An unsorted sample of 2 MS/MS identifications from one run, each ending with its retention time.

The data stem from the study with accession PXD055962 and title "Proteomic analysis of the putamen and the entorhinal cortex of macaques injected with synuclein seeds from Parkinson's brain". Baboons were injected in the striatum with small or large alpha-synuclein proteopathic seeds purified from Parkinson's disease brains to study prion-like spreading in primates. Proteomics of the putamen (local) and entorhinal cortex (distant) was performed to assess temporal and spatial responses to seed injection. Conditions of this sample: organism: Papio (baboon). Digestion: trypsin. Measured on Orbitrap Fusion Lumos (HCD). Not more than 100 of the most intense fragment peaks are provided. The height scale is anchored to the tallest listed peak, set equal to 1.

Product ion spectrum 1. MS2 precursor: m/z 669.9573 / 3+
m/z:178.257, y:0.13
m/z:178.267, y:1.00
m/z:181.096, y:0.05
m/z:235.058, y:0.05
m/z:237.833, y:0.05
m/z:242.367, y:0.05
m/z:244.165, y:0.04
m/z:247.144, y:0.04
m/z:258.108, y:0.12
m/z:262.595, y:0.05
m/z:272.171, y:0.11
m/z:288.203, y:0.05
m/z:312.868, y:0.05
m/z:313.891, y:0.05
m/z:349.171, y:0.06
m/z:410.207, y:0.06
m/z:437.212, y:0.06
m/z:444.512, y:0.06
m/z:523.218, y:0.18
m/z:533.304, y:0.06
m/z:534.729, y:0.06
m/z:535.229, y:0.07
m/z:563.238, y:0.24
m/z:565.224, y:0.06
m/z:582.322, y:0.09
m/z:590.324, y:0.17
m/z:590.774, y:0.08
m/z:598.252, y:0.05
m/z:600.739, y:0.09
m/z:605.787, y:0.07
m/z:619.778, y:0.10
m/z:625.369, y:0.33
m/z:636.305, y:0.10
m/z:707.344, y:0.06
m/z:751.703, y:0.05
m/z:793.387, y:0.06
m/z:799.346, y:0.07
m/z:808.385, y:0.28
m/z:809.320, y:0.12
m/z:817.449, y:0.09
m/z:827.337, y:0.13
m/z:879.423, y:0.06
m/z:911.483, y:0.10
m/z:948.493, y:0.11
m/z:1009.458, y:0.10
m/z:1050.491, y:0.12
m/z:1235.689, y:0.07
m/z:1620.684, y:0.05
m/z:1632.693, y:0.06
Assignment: HLDAC(+57.02)ETMGNATAIC(+71.04)SDK
P(correct): 90%
Identified fragments: y3 (349.171) | b4 (437.212) | y4 (523.218) | b10++ (565.224) | b11++ (600.739) | y5 (636.305) | y6 (707.344) | y7 (808.385) | b7-H2O (809.320) | b7 (827.337) | y8 (879.423) | y10 (1050.491)
RT (min): 38.7

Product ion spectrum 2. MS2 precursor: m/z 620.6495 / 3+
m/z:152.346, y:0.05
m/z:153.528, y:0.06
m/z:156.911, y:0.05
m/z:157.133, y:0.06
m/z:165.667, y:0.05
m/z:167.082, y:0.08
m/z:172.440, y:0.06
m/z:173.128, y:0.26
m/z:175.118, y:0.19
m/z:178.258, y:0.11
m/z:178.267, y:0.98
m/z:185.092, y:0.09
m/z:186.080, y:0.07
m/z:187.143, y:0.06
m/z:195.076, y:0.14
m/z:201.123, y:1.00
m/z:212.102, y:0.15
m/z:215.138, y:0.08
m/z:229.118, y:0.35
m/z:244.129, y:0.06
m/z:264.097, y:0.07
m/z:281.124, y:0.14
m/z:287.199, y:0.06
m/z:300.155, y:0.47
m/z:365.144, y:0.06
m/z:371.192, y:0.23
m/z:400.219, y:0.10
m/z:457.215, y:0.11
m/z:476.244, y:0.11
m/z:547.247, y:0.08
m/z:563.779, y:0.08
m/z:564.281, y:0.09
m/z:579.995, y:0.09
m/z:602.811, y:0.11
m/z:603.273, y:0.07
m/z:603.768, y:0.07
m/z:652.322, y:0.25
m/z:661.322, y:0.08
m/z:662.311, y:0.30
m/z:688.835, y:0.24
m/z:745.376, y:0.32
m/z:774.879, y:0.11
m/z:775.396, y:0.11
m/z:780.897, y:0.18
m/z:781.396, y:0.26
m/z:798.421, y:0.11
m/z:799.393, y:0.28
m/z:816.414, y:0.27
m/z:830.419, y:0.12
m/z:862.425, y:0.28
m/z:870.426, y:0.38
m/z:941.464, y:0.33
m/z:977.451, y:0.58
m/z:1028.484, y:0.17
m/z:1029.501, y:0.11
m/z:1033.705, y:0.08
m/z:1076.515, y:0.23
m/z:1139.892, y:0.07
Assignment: DLAALGDKVN(+0.98)SLGETAER
P(correct): 99%
Identified fragments: y1 (175.118) | a2 (201.123) | b2 (229.118) | internal DK (244.129) | b3 (300.155) | b4 (371.192) | internal GDKV (400.219) | y4 (476.244) | y11++ (602.811) | y6 (662.311) | y13++ (688.835) | y14++ (745.376) | y7 (775.396) | y15++ (780.897) | y15++ isotope (781.396) | y16++ (816.414) | y8 (862.425) | y9 (977.451) | y10 (1076.515)
RT (min): 50.9